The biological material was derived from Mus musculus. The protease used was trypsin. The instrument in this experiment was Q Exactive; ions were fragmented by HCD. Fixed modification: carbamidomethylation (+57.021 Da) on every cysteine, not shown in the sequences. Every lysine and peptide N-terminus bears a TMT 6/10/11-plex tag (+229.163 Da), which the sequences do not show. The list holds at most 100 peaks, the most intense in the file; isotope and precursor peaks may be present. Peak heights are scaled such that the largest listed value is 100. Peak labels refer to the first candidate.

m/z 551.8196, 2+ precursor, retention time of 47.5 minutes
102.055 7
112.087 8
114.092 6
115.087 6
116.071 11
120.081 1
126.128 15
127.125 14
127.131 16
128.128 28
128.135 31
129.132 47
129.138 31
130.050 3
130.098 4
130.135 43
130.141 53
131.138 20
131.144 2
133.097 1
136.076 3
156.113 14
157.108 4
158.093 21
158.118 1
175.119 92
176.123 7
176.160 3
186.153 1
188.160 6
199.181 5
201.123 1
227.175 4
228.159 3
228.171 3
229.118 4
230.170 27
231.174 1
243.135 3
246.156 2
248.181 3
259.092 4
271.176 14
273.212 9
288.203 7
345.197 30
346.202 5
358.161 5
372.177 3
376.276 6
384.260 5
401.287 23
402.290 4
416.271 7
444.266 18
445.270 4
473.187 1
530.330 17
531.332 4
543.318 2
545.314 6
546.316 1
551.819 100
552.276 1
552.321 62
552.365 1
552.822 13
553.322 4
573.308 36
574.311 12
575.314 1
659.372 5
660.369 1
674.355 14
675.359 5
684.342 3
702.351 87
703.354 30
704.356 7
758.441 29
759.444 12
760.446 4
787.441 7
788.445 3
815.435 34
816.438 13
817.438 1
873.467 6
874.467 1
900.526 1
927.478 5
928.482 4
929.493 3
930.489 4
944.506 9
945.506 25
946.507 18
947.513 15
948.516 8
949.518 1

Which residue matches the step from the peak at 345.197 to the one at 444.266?
Here the gap is 99.069, a match for valine (V) with its residue mass of 99.068.

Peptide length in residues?
The peptide has 7 residues.

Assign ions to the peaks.
- Imm-E, 102.055
- Imm-R-NH3, 112.087
- reporter ion, 126.128
- reporter ion, 127.125
- reporter ion, 127.131
- reporter ion, 128.128
- reporter ion, 128.135
- reporter ion, 129.132
- reporter ion, 129.138
- reporter ion, 130.135
- reporter ion, 130.141
- reporter ion, 131.138
- reporter ion, 131.144
- y1-H2O, 157.108
- y1-NH3, 158.093
- y1, 175.119
- y1 isotope, 176.123
- internal LL-CO, 199.181
- internal VE-CO, 201.123
- internal LL, 227.175
- internal VE, 229.118
- tag ion, 230.170
- tag ion isotope, 231.174
- internal EL, 243.135
- internal EE, 259.092
- y2-NH3, 271.176
- y2, 288.203
- b1, 345.197
- b1 isotope, 346.202
- internal VEE, 358.161
- internal EEL, 372.177
- y3-NH3, 384.260
- y3, 401.287
- y3 isotope, 402.290
- a2, 416.271
- b2, 444.266
- b2 isotope, 445.270
- y4, 530.330
- y4 isotope, 531.332
- a3, 545.314
- a3 isotope, 546.316
- parent++, 551.819
- parent++ isotope, 552.321
- parent++ 2nd isotope, 552.822
- parent++ 3rd isotope, 553.322
- b3, 573.308
- b3 isotope, 574.311
- b3 2nd isotope, 575.314
- y5, 659.372
- a4, 674.355
- a4 isotope, 675.359
- b4-H2O, 684.342
- b4, 702.351
- b4 isotope, 703.354
- b4 2nd isotope, 704.356
- y6, 758.441
- y6 isotope, 759.444
- y6 2nd isotope, 760.446
- a5, 787.441
- a5 isotope, 788.445
- b5, 815.435
- b5 isotope, 816.438
- b5 2nd isotope, 817.438

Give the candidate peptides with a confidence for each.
{"DVEELLR": "99%"}

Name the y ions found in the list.
y1, y2, y3, y4, y5 and y6.

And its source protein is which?
Proline-serine-threonine phosphatase-interacting protein 1 (Pstpip1, P97814), residues 38 to 44.